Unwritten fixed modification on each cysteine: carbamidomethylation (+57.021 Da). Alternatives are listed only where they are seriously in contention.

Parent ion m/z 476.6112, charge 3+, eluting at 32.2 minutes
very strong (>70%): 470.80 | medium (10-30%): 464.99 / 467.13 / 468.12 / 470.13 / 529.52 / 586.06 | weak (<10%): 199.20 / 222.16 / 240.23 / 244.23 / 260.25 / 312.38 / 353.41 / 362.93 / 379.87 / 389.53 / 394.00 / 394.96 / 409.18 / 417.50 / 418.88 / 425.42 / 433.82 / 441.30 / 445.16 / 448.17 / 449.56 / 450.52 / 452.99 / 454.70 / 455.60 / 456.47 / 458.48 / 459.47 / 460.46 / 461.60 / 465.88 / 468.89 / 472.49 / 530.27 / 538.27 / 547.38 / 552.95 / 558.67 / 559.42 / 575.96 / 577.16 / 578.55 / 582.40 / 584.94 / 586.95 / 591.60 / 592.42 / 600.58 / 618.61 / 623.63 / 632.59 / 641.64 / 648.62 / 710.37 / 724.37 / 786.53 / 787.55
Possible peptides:
- GWTAAHFVAVKLK | 25%
- EKLNRPLTLSEK | 10%
The fragments do not clearly separate these candidates.
Assigned peaks under the best match: {"470.80": "prec-H2O^3", "641.64": "b12^2", "584.94": "b11^2"}

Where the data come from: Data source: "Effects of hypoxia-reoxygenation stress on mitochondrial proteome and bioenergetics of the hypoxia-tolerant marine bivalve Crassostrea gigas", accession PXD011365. The sample comes from Magallana gigas. Experimental condition: material: gill mitochondria; extract: phosphoprotein-enriched mitochondrial proteins. The enzyme used for digestion was trypsin. Which fragmentation method? CID. Fragment tolerance: 0.5 m/z.